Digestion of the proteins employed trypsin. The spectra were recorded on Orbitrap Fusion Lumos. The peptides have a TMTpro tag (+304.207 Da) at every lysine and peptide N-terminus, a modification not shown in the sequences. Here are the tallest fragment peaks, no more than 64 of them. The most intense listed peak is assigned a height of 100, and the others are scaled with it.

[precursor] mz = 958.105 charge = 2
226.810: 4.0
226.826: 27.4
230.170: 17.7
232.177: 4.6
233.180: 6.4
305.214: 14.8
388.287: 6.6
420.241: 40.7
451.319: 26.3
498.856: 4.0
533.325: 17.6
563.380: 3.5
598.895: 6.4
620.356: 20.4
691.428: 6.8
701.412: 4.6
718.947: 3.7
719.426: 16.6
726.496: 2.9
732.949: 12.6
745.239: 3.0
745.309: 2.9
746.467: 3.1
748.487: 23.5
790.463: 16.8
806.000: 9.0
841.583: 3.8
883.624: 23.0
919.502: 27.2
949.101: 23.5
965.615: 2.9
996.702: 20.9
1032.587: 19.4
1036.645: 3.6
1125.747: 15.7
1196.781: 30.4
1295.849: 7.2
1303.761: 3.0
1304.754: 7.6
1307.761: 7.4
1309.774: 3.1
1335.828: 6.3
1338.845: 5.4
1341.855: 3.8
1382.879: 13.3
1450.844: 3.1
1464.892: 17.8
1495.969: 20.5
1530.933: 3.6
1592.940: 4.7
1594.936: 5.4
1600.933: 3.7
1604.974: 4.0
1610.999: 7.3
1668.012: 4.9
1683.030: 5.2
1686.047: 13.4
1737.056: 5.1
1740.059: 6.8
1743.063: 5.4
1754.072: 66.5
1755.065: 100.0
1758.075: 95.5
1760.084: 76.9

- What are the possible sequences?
  DLSVAELKK
How sure: 99%
Not ruled out: none close

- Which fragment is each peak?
  305.214 → whole tag
420.241 → b1
451.319 → y1
533.325 → b2
563.380 → y4^2+
598.895 → y5^2+
620.356 → b3
691.428 → a4
701.412 → b4-H2O
719.426 → b4
732.949 → b8^2+
746.467 → internal AELK
748.487 → y8^2+
790.463 → b5
883.624 → y2
919.502 → b6
949.101 → prec-H2O^2+
996.702 → y3
1032.587 → b7
1125.747 → y4
1196.781 → y5
1295.849 → y6
1382.879 → y7
1464.892 → b8
1495.969 → y8

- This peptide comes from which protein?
  Large ribosomal subunit protein uL29 (rpmC, Q6MJ22), residues 8 to 16.

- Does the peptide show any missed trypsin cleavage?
  Cleavage was missed after K8, for a total of 1.

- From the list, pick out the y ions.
  y1, y2, y3, y4, y5, y6, y7 and y8.

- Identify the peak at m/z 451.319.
  The peak at m/z 451.319 belongs to y1, i.e. the last residue (K), charge 1+.